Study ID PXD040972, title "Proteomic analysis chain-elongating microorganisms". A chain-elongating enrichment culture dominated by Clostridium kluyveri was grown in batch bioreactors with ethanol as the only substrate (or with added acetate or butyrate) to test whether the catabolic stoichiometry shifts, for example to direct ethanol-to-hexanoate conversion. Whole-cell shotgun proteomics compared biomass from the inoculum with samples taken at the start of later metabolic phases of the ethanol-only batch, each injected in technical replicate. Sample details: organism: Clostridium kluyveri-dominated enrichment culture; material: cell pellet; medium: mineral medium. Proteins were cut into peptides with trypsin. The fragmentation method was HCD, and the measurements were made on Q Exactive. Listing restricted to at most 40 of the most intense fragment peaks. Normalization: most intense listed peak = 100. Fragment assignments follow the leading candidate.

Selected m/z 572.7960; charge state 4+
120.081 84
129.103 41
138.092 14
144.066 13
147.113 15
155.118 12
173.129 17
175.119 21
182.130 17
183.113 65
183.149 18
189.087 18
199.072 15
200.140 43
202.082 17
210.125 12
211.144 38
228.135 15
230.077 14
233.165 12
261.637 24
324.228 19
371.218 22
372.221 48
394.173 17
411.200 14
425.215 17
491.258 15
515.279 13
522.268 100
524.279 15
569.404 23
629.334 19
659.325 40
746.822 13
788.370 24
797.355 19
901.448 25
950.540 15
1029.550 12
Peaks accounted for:
- y(1), 175.119
- y(3), 425.215
- y(4), 522.268
- y(4)++, 261.637
- y(5), 659.325
- y(6), 788.370
- y(7), 901.448
- y(8), 1029.550
- y(8)++, 515.279
- y(10)++, 629.334
- b(2), 228.135
- b(2)-H2O, 210.125
- b(4)-H2O, 411.200
- b(5)-H2O, 524.279
- a(2), 200.140
- internal NS, 202.082
- internal DN, 230.077
- imm. F, 120.081
Candidate: QVNSLFDNLLDKLEHPYSR
Confidence in the match: 99%
Lower-ranked matches: none found
Modified residues: none | Elemental formula: C102H158N28O32 | Calculated mass: 2287.1597 Da | Mass error: -2.1 ppm | Intensity explained: 51% | Bond coverage: 9 of 18 | Precursor neutral mass: 2287.155 Da | Order not shown by the fragments: Q1-V2, N3-L9, L10-D11, Y17-S18